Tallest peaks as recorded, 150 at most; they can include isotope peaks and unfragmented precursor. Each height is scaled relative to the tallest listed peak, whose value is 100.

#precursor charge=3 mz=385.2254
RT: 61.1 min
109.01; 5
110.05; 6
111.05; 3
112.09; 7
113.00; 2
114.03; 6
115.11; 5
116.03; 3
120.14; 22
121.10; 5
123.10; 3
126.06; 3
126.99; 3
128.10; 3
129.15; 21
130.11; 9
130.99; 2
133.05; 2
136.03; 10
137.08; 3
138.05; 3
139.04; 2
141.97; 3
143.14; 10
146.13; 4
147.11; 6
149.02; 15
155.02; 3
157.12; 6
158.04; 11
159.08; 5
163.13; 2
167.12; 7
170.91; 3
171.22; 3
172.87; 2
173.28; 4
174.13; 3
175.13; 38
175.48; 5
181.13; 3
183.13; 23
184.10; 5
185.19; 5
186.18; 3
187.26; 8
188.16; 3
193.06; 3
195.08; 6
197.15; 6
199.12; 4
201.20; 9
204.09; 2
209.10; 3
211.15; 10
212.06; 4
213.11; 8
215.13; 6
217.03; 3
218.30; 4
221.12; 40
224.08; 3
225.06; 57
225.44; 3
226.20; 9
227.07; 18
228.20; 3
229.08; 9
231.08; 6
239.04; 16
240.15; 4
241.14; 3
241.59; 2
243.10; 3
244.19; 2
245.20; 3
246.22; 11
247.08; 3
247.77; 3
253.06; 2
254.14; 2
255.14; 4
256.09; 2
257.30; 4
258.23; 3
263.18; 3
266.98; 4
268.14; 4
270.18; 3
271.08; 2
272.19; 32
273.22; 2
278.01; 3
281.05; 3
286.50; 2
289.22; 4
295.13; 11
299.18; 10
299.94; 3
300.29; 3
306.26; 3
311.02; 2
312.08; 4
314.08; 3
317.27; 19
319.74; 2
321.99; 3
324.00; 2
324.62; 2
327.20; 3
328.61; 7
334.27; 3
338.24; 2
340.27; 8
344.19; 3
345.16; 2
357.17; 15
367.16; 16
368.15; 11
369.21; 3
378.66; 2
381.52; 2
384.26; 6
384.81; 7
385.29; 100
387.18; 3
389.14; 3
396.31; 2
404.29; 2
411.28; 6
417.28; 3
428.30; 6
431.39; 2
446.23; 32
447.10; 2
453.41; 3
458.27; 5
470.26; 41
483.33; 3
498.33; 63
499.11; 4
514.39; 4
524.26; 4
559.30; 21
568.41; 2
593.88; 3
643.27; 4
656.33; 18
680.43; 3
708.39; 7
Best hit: RDLLPLEAAR, very high, 99%
Elemental formula: C50H88N16O15
Monoisotopic mass: 1152.6615 Da
Share of listed intensity explained: 25%
Bonds covered: 7 of 9
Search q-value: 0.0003
Taxon: Prymnesium parvum
Neutral mass: 1152.654 Da
Stretches of unproven order: R1-D2
Interpreted peaks:
m/z 129.15: a1
m/z 157.12: y1-18
m/z 175.13: y1
m/z 246.22: y2
m/z 272.19: b2
m/z 299.18: y3-18
m/z 317.27: y3
m/z 428.30: y4-18
m/z 446.23: y4
m/z 447.10: y4+i
m/z 498.33: b4
m/z 559.30: y5
m/z 656.33: y6
m/z 708.39: b6

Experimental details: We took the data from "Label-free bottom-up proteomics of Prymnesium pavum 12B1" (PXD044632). Organism: Prymnesium parvum. Protease for the digest: trypsin. Fragmentation by HCD; spectra measured on Orbitrap Fusion. Low-resolution MS/MS; allow 0.5 m/z on fragment masses.